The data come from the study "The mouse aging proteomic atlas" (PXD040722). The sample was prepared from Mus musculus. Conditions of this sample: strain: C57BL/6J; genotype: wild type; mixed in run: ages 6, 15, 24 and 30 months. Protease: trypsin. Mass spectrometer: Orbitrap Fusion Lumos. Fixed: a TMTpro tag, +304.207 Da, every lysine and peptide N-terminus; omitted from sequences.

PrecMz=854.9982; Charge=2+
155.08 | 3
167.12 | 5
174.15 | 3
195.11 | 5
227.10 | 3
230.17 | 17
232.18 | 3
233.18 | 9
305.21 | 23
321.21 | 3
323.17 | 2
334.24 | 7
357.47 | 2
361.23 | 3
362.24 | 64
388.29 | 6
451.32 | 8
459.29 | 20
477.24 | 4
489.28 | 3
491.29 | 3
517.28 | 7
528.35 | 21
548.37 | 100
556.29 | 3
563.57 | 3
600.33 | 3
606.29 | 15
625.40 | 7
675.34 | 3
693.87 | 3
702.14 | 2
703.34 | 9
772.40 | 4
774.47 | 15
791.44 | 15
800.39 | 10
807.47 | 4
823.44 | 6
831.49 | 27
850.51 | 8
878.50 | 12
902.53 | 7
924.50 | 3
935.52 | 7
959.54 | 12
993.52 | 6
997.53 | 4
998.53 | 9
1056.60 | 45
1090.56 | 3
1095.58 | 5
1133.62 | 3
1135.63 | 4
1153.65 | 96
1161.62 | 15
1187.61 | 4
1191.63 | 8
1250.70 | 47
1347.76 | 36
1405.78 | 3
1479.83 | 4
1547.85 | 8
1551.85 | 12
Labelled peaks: y2+ at 548.37, y9+ at 1153.65, b1+ at 362.24, y10+ at 1250.70, y8+ at 1056.60, y11+ at 1347.76, y5+ at 831.49, cleaved tag at 305.21, a3+ at 528.35, b2+ at 459.29, y4+ at 774.47, b10+ at 1161.62, b7+ at 878.50, y7+ at 959.54, y1+ at 451.32, a7+ at 850.51, b8+ at 935.52, internal-PPPPGA at 517.28, a1+ at 334.24, y6+ at 902.53, internal-PP at 195.11, internal-PP-CO at 167.12, internal-PPPGAG at 477.24, b6+ at 807.47, y9-H2O+ at 1135.63, internal-PG at 155.08, internal-PE at 227.10, internal-PPGA at 323.17
Call: GPPPPGAGPEPK
Confidence: high
Theoretical neutral mass: 1707.9805 Da | Error: +0.8 ppm | Bond coverage: 10 of 11 | Species: Mus musculus | Measured neutral mass: 1707.982 Da | Specificity: one end was not made by the enzyme | Order not fixed by the main ion series: P9-E10